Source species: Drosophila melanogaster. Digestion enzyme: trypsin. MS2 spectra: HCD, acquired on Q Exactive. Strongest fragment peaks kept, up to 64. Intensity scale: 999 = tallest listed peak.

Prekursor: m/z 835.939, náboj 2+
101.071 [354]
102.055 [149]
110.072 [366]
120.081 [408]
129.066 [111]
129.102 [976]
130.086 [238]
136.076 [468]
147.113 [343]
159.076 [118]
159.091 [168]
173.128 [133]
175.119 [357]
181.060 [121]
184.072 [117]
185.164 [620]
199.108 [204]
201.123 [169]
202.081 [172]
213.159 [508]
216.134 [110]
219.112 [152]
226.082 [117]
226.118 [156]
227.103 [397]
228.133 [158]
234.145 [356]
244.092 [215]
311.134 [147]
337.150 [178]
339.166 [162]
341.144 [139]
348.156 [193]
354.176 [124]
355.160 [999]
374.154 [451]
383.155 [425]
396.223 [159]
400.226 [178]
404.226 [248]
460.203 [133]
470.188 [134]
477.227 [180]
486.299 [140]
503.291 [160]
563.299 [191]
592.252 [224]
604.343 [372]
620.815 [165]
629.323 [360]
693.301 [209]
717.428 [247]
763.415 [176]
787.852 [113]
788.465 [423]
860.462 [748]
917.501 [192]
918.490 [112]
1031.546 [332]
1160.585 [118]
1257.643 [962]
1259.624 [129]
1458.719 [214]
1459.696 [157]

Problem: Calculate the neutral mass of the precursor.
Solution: Computed: 1669.863 Da. Method: (m/z − 1.00728) × 2.

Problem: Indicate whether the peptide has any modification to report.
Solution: No modification to report.

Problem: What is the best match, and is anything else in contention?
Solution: LVSNPENEALTVAGTR, 99%

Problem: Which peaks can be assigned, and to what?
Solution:
175.119: y1+
404.226: y4+
503.291: y5+
604.343: y6+
717.428: y7+
788.465: y8+
917.501: y9+
1031.546: y10+
1160.585: y11+
1257.643: y12+
629.323: y12++
1458.719: y14+
213.159: b2+
620.815: y12-NH3++
396.223: b4-H2O+
185.164: a2+
228.133: internal VAG
341.144: internal NPE
470.188: internal PENE
102.055: E immonium

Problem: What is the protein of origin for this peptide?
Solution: Misexpression suppressor of ras 3, isoform B (MESR3, M9PDC4), residues 212 to 227.

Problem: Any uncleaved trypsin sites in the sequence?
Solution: Missed sites: 0.

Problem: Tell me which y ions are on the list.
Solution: y1, y4, y5, y6, y7, y8, y9, y10, y11, y12 and y14.